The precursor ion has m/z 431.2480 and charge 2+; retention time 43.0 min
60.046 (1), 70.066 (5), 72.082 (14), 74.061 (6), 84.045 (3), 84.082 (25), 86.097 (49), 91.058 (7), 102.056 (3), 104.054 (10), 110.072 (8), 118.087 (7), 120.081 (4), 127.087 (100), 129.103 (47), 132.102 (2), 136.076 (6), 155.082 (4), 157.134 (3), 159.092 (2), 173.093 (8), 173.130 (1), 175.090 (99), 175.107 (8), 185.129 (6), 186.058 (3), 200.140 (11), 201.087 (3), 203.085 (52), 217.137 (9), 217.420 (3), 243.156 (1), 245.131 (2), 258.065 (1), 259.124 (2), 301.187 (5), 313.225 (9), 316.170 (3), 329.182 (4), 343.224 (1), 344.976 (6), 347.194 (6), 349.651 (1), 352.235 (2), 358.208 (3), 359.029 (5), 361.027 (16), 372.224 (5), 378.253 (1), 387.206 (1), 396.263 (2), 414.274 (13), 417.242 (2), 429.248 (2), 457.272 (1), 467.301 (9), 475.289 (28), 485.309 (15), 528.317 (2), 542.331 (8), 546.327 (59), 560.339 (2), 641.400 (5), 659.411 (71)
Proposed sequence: AMLAKTAGV, probability 0.99
PTMs: none
Monoisotopic mass: 860.4790 Da
Precursor error: +2.9 ppm
Intensity explained: 66%
Backbone bonds with an ion: 6 of 8
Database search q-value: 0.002
Neutral mass: 860.481 Da
Order taken from the database: A1-M2, T6-A7
Fragment annotation:
| m/z | ion |
|---|---|
| 72.08 | imm. V |
| 74.06 | imm. T |
| 84.08 | imm. K-NH3 |
| 86.10 | imm. L/I |
| 104.05 | imm. M |
| 118.09 | y1 |
| 155.08 | internal TA-H2O |
| 157.13 | internal LA-CO |
| 173.09 | internal TA |
| 175.09 | a2 |
| 175.11 | y2 |
| 185.13 | internal LA |
| 200.14 | internal AK |
| 203.09 | b2 |
| 217.14 | internal ML-CO |
| 245.13 | internal ML |
| 301.19 | internal AKT |
| 313.23 | internal LAK |
| 316.17 | b3 |
| 329.18 | y4-H2O |
| 347.19 | y4 |
| 358.21 | internal KTAG |
| 372.22 | internal AKTA |
| 387.21 | b4 |
| 414.27 | internal LAKT |
| 475.29 | y5 |
| 528.32 | y6-H2O |
| 546.33 | y6 |
| 641.40 | y7-H2O |
| 659.41 | y7 |

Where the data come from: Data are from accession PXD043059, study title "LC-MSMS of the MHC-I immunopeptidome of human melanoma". The material is from Homo sapiens. Recorded for this sample: extract: MHC class I immunoprecipitated peptides. Digestion enzyme: none used. The measurements were made on orbitrap.